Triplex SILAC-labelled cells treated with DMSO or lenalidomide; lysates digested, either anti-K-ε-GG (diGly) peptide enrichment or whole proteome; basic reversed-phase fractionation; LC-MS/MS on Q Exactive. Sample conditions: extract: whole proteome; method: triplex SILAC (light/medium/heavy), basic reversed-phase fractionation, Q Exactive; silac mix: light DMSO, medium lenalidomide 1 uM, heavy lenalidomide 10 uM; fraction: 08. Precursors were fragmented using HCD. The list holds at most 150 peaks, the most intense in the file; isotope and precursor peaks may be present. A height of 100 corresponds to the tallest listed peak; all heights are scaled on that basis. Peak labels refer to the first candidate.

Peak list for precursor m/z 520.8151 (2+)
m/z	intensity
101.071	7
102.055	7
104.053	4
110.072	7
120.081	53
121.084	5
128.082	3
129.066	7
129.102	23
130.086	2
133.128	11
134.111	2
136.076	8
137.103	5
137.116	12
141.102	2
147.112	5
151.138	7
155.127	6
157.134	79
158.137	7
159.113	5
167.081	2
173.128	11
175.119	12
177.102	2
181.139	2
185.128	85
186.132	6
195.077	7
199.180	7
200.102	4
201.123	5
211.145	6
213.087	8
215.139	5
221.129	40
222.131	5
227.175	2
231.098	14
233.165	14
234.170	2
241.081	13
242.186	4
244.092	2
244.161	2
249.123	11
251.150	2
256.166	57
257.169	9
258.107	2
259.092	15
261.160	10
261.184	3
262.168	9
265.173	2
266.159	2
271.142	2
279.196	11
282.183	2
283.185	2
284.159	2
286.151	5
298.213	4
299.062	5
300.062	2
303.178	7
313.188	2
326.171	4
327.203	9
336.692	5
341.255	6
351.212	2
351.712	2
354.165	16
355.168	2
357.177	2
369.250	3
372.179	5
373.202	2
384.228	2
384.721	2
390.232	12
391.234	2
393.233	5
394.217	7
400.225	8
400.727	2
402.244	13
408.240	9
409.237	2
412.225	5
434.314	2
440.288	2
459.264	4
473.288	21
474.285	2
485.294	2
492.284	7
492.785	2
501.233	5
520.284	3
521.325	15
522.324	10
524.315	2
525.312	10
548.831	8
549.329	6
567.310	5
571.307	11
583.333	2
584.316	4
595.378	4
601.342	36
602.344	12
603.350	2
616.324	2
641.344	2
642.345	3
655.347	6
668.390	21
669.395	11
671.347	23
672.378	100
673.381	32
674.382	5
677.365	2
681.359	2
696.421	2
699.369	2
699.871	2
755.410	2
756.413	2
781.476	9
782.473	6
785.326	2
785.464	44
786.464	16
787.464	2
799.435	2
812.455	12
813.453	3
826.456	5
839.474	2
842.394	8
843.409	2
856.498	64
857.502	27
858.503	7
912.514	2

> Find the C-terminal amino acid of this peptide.
R = arginine.

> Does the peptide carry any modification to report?
No, none to report.

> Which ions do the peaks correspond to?
mz,ion
175.119,y1 +R
303.178,y2 +Q
402.244,y3 +V
473.288,y4 +A
601.342,y5 +Q
672.378,y6 +A
336.692,y6 2+
785.464,y7 +L
393.233,y7 2+
856.498,y8 +A
485.294,y9 2+ +L
185.128,b2 +AL
256.166,b3 +A
369.250,b4 +L
440.288,b5 +A
286.151,y2-NH3
584.316,y5-NH3
655.347,y6-NH3
384.721,y7-NH3 2+
839.474,y8-NH3
157.134,a2
341.255,a4
200.102,int. AQ
271.142,int. AQA
298.213,int. LAL
313.188,int. LAQ
101.071,Q immonium
158.137,a2 isotope
186.132,b2 isotope
257.169,b3 isotope
602.344,y5 isotope
603.350,y5 2nd isotope
673.381,y6 isotope
674.382,y6 2nd isotope
786.464,y7 isotope
787.464,y7 2nd isotope
857.502,y8 isotope
858.503,y8 2nd isotope

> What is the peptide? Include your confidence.
ALALAQAVQR
Confidence in the match: 0.99

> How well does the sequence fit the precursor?
Error +1.7 ppm vs. calculated m/z 520.8142.